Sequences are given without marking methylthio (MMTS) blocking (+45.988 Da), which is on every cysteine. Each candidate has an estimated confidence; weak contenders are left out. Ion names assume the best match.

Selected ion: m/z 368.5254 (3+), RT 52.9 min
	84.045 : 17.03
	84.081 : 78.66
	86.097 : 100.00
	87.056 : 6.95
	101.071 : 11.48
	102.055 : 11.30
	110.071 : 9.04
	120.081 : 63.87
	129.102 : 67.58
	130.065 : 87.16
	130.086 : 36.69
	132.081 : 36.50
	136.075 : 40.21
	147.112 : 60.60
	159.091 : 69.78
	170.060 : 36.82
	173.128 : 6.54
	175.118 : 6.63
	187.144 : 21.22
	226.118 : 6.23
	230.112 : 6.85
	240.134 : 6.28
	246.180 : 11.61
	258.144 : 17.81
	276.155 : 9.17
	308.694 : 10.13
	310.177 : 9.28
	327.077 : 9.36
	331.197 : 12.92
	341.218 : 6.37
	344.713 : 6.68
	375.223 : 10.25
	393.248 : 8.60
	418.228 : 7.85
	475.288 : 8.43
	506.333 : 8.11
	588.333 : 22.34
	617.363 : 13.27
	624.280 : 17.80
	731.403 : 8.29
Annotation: y1 = 147.11; y2 = 276.16; y3 = 375.22; y5 = 617.36; y6 = 731.40; y1-H2O = 129.10; y1-NH3 = 130.09; y2-H2O = 258.14; Imm-E-H2O = 84.05; Imm-K-NH3 = 84.08; Imm-N = 87.06; Imm-E = 102.06; Imm-W = 159.09
Sequence: WWNNKVEK (0.99)
PTMs: none; Chemical formula: C52H74N14O13; Error: -1.5 ppm; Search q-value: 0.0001; Protein: Clustered mitochondria protein 1 (CLU1, Q03690); Observed mass: 1102.554 Da

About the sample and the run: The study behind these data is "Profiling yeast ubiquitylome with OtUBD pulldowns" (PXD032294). The sample originates from Saccharomyces cerevisiae. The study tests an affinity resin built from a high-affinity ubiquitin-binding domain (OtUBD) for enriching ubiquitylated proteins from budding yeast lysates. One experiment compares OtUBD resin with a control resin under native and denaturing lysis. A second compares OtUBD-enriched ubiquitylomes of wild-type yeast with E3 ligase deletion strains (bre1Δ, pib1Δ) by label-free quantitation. Experimental condition: material: whole cell lysate, affinity pulldown eluate; medium: YPD; time: mid-exponential phase. The proteins had been digested by trypsin. Spectra from Q Exactive.